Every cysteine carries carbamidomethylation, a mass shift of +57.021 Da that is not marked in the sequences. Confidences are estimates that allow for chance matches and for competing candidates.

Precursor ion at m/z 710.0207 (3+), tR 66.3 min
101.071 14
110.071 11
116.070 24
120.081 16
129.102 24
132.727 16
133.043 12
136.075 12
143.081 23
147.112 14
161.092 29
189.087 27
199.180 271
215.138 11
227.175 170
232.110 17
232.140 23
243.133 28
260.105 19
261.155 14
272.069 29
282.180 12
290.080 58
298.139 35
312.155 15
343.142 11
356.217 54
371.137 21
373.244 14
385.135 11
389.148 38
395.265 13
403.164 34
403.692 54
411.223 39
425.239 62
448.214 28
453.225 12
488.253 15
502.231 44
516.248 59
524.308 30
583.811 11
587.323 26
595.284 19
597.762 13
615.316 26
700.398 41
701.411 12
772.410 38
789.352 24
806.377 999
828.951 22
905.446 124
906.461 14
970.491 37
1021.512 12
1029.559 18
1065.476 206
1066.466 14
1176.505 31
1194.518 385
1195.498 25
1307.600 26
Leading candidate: STN[Ammonia-loss]GEIYLTHTEVPTQLGGK - 40%; or other - 60%
Peak identities: y1 = 147.112 | y3 = 261.155 | y7 = 700.398 | y10 = 1029.559 | y11²⁺ = 583.811 | y14²⁺ = 772.410 | y15²⁺ = 828.951 | y18²⁺ = 970.491 | b2 = 189.087 | y1-H2O = 129.102 | a2 = 161.092 | imm(Q) = 101.071 | imm(H) = 110.071 | imm(Y) = 136.075

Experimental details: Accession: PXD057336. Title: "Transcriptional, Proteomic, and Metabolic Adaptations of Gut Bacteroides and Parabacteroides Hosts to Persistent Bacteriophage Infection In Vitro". Enzyme: trypsin. Spectra from Orbitrap Exploris 480, fragmentation method HCD.